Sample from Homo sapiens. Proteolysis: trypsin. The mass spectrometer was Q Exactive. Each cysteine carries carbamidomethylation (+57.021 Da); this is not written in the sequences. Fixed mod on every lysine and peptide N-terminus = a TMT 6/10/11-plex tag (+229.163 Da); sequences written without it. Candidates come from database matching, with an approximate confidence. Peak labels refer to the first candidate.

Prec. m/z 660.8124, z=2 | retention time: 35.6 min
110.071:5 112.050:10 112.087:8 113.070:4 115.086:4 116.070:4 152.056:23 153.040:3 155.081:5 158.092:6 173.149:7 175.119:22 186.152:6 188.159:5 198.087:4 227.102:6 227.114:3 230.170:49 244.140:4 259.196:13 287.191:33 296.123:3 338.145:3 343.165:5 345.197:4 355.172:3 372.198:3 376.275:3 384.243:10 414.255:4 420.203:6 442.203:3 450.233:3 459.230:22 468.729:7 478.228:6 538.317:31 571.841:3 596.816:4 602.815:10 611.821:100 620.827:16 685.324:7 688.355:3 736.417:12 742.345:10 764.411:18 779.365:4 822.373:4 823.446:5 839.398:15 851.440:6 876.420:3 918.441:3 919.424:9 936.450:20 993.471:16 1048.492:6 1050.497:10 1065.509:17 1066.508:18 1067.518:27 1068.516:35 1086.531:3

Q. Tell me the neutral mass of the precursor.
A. By the relation M = (m/z − 1.00728) × 2, M is 1319.610 Da.

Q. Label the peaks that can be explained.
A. imm R-NH3 112.087 | int(PG) 155.081 | y1-NH3 158.092 | y1 175.119 | int(PE) 227.102 | intact tag 230.170 | y2-H3PO4 244.140 | a1 259.196 | b1 287.191 | y6-H3PO4++ 343.165 | y3-H3PO4 372.198 | b2 384.243 | y8-H3PO4++ 420.203 | y4-H3PO4 459.230 | y9-H3PO4++ 468.729 | int(PPGPE) 478.228 | b4 538.317 | precursor-H3PO4++ 611.821 | y6-H3PO4 685.324 | a6 736.417 | y7-H3PO4 742.345 | b6 764.411 | a7 823.446 | y8-H3PO4 839.398 | b7 851.440 | y9-H3PO4 936.450

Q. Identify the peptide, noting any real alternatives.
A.
  GPPGPESQS[Phospho]R [high]

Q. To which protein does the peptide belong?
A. Nuclear receptor coactivator 5 (NCOA5, Q9HCD5), residues 156 to 165.

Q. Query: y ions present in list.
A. y1.